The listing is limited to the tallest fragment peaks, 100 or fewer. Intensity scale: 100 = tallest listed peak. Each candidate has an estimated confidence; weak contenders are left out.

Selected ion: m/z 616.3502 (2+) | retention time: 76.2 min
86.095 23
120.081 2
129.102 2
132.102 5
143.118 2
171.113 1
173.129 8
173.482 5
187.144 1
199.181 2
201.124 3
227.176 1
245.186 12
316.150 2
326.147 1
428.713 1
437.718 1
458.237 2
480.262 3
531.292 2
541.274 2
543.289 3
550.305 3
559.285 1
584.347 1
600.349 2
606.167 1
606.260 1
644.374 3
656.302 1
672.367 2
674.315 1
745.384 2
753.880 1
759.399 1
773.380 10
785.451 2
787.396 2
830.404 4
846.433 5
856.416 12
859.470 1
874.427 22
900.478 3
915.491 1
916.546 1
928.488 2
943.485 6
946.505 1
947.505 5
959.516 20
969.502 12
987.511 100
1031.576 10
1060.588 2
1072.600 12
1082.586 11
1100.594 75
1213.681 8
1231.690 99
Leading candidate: SLDARTETLLL (99%)
Precursor mass error: +3.1 ppm; Share of listed intensity explained: 85%; Cleavages seen: 7 of 10; Protein match: NELL2-interacting cell ontogeny regulator 1 (NICOL1, Q5BLP8); Position in protein: 70-80; Neutral mass: 1230.686 Da; Order not shown by the fragments: S1-L2, A4-R5, T6-E7
Explained peaks: 987.511 [b9], 1231.690 [precursor], 1100.594 [b10], 86.095 [imm(L/I)], 874.427 [b8], 959.516 [a9], 856.416 [b8-H2O], 245.186 [y2], 969.502 [b9-H2O], 1072.600 [a10], 1082.586 [b10-H2O], 773.380 [b7], 1031.576 [y9], 173.129 [a2], 846.433 [a8], 132.102 [y1], 201.124 [b2], 543.289 [b5], 745.384 [a7], 458.237 [internal ARTE], 316.150 [b3], 916.546 [y8], 428.713 [b8-H2O++], 227.176 [y2-H2O], 437.718 [b8++]

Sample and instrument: organism=Homo sapiens. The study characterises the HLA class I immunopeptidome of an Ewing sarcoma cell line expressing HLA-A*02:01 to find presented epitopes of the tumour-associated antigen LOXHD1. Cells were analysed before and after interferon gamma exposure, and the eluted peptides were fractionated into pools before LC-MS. Conditions of this sample: run type: fraction series; strain: SK-N-MC expressing HLA-A*02:01; material: cells; health: Ewing sarcoma; treatment: untreated; extract: HLA class I peptides (bb7.2 immunoprecipitation); fraction: 7. Digestion: none; peptides measured without protease treatment. Measured on Orbitrap Fusion.